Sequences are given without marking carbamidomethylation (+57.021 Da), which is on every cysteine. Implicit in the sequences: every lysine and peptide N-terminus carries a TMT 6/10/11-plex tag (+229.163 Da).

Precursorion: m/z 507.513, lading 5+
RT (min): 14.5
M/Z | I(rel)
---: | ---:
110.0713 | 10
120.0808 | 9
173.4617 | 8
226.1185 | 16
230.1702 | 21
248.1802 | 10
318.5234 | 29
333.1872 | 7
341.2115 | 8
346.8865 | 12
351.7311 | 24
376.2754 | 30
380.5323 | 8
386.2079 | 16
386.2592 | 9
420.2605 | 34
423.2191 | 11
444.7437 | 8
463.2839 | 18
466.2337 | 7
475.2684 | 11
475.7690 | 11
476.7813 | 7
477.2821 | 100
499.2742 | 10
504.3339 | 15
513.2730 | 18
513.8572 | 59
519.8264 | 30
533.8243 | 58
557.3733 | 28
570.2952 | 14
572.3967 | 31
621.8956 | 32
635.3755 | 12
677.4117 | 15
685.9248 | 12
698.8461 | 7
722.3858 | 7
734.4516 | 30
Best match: KDHNIPQESPKPVK, 99%
Modifications: only the fixed ones
Chemical formula: C103[13C]16H197N25[15N]4O30
Share of listed intensity explained: 66%
Neutral mass: 2532.529 Da
Stretches of unproven order: K1-D2, P10-K11, P12-V13
Assignments: 477.2821 -> b(4)++, 513.8572 -> y(5)++, 533.8243 -> b(5)++, 420.2605 -> b(3)++, 621.8956 -> y(7)++, 572.3967 -> y(3), 734.4516 -> y(9)++, 376.2754 -> y(1), 318.5234 -> b(4)+++, 557.3733 -> y(6)++, 351.7311 -> b(2)++, 230.1702 -> cleaved tag, 226.1185 -> int(PQ), 677.4117 -> y(8)-NH3++, 685.9248 -> y(8)++, 110.0713 -> Imm-H

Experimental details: The sample is from Homo sapiens. Experimental condition: material: sperm from semen; clinical group: normal. The protease used was trypsin. MS instrument: Orbitrap Fusion | fragmentation: HCD.